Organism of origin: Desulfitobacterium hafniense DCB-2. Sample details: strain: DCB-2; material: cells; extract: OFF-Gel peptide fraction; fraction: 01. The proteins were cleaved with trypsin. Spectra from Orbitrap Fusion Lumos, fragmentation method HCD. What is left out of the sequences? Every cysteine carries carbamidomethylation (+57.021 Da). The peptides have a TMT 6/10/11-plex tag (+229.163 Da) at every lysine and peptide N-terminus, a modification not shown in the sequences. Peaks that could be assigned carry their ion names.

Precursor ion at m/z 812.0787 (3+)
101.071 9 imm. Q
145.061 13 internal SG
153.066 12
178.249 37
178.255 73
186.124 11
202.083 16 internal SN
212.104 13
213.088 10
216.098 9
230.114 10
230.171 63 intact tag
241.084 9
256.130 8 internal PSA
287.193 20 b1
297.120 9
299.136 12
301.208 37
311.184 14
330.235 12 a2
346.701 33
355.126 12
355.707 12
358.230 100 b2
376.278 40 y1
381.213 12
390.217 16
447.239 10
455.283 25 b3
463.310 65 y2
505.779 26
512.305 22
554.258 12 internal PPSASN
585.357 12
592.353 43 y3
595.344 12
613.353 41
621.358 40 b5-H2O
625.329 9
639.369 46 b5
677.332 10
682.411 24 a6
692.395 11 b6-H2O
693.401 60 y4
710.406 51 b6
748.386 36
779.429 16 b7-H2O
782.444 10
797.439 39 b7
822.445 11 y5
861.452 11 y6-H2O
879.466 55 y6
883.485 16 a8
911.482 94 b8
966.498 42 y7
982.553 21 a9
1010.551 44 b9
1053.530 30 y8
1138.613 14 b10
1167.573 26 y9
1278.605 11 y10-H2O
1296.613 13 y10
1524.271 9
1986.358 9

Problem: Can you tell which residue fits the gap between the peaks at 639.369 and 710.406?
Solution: Subtraction gives 71.037, which matches the residue mass of alanine (A) (71.037).

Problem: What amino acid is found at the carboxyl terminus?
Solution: Lysine, K.

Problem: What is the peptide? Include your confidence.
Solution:
1. GAPPSASNVQENSSGETESK - 99%

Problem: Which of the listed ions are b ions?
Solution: b1, b2, b3, b5, b6, b7, b8, b9 and b10.

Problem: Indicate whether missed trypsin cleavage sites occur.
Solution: Count: 0.

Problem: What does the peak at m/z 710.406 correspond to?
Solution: mz=710.406; ion=b6; description=the first 6 residues (GAPPSA), charge 1+

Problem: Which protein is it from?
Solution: Prokaryotic membrane lipoprotein lipid attachment site profile (Dhaf_3690, B8FR19), residues 24 to 43.